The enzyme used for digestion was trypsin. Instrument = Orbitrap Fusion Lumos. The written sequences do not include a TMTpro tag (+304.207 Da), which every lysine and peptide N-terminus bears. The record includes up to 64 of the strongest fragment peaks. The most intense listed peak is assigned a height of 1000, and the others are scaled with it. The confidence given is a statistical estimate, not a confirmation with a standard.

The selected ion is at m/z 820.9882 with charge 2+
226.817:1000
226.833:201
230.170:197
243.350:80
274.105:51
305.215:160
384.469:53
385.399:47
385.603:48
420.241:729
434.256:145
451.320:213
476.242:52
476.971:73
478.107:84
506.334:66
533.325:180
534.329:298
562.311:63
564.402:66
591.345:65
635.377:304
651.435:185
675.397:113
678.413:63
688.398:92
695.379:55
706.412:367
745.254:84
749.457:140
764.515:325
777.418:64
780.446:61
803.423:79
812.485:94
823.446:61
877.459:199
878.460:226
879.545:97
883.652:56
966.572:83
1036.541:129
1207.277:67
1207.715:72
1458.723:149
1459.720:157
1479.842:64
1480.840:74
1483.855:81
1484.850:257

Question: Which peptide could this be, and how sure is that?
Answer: EAGLSDLSLK, probability 99%

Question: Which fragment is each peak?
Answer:
451.320: y1 +K
564.402: y2 +L
651.435: y3 +S
764.515: y4 +L
879.545: y5 +D
966.572: y6 +S
1207.715: y9 +AGL
434.256: b1 +E
562.311: b3 +AG
675.397: b4 +L
877.459: b6 +SD
812.485: precursor-NH3++
305.215: tag ion

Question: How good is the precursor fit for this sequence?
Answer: m/z (calc) = 820.9894; error = -1.4 ppm.

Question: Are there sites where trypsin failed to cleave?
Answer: None.

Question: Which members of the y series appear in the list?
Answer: y1, y2, y3, y4, y5, y6 and y9.